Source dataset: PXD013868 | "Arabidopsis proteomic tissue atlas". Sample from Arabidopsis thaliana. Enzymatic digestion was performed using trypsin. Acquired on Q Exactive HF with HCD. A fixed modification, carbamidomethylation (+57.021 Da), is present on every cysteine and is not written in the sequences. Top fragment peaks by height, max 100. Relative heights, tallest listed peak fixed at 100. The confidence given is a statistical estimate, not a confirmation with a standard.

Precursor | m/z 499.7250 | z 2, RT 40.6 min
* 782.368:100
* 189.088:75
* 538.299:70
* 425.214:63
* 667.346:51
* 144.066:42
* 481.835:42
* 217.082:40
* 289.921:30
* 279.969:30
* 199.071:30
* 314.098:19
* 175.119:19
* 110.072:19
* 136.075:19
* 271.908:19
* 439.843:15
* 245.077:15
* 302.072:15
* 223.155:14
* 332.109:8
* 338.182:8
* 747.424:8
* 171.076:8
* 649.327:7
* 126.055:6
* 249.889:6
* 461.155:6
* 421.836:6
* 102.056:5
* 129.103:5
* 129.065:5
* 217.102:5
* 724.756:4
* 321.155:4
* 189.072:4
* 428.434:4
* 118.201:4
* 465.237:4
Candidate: DTDELSYR
Confidence in the match: near certain
Lower-ranked matches: none in contention
Molecular formula: C41H63N11O18
Theoretical neutral mass: 997.4353 Da
Error: +0.2 ppm
Cleavages seen: 6 of 7
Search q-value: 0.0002
Precursor neutral mass: 997.435 Da
Fragment annotation: y6 = 782.368, a2 = 189.088, y4 = 538.299, y3 = 425.214, y5 = 667.346, b2 = 217.082, b2-H2O = 199.071, b3-H2O = 314.098, y1 = 175.119, imm(Y) = 136.075, int DE = 245.077, b3 = 332.109, y2 = 338.182, y5-H2O = 649.327, b4 = 461.155, imm(E) = 102.056, y2-NH3 = 321.155